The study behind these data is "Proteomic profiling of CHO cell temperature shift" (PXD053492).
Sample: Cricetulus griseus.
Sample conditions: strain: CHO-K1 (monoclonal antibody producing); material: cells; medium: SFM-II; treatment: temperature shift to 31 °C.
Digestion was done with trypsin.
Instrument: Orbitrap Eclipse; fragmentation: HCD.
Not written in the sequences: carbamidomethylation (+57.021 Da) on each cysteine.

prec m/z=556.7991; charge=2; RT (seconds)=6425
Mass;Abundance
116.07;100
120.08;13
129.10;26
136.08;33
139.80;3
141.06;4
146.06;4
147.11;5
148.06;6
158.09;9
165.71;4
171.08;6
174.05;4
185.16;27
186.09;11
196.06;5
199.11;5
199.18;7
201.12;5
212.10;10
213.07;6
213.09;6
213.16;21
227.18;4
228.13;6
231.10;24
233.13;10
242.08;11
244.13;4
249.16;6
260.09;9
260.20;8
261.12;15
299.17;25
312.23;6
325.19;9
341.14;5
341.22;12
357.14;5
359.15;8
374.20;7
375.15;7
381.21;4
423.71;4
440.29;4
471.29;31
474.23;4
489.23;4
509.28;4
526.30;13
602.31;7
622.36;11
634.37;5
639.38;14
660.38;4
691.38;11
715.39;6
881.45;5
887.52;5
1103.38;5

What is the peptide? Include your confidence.
NALLNLVGSDP (confidence 99%)

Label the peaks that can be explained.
[(116.07, "y(1)"), (158.09, "a(2)"), (186.09, "b(2)"), (213.09, "y(2)-H2O"), (231.10, "y(2)"), (242.08, "int GSD-H2O"), (244.13, "int VGS"), (260.09, "int GSD"), (299.17, "b(3)"), (341.22, "int LLN"), (357.14, "y(4)-H2O"), (359.15, "int VGSD"), (375.15, "y(4)"), (440.29, "int LNLV"), (509.28, "b(5)-NH3"), (526.30, "b(5)"), (622.36, "b(6)-NH3"), (639.38, "b(6)")]

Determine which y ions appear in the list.
y1, y2 and y4.

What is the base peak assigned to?
m/z 116.07 = y(1); the last residue (P), charge 1+.

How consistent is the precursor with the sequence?
m/z calculated: 556.8009. Resulting error: -3.3 ppm.

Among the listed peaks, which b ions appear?
b2, b3, b5 and b6.